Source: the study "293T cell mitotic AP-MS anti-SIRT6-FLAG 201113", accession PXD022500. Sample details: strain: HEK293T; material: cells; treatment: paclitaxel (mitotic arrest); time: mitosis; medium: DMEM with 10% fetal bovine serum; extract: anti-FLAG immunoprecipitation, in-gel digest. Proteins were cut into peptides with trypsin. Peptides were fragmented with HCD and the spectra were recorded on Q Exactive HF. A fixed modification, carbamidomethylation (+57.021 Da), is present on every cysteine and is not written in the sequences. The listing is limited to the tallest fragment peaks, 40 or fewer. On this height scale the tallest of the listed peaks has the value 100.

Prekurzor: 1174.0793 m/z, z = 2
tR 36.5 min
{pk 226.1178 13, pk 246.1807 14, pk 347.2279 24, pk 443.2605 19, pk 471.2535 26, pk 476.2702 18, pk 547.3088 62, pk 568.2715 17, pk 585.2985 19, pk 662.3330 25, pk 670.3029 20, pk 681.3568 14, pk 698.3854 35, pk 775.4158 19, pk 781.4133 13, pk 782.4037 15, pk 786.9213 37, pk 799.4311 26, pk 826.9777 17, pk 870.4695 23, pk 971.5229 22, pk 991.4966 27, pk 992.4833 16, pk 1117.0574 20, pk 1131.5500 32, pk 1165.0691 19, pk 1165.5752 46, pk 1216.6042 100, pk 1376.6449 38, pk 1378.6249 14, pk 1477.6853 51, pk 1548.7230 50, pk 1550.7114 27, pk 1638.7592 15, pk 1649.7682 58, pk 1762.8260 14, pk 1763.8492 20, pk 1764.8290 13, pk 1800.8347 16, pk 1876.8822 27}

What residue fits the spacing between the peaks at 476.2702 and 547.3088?
A gap of 71.0386 fits alanine (A), residue mass 71.0371.

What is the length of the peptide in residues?
It has 22 residues.

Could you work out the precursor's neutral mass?
Result 2346.144 Da; calc: (m/z − 1.00728) × 2.

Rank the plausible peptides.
{"DKGGINLTATCPQSELDAETVK": 0.99}

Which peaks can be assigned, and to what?
226.1178 is b2-H2O, 246.1807 is y2, 347.2279 is y3, 443.2605 is a5, 471.2535 is b5, 476.2702 is y4, 547.3088 is y5, 568.2715 is b6-NH3, 585.2985 is b6, 662.3330 is y6, 670.3029 is internal PQSELD, 681.3568 is b7-NH3, 698.3854 is b7, 775.4158 is y7, 781.4133 is b8-H2O, 782.4037 is b8-NH3, 799.4311 is b8, 870.4695 is b9, 971.5229 is b10, 991.4966 is y9, 1131.5500 is b11, 1165.0691 is precursor-H2O²⁺, 1165.5752 is precursor-NH3²⁺, 1216.6042 is y11, 1376.6449 is y12, 1477.6853 is y13, 1548.7230 is y14, 1649.7682 is y15, 1762.8260 is y16, 1800.8347 is b17, 1876.8822 is y17

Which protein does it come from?
Developmentally-regulated GTP-binding protein 1 (DRG1, Q9Y295), residues 185 to 206.

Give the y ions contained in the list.
y2, y3, y4, y5, y6, y7, y9, y11, y12, y13, y14, y15, y16 and y17.

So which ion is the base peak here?
m/z 1216.6042 is identified as y11, representing the last 11 residues (PQSELDAETVK), charge 1+.

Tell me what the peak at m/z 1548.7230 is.
m/z 1548.7230: y14, the last 14 residues (ATCPQSELDAETVK), charge 1+.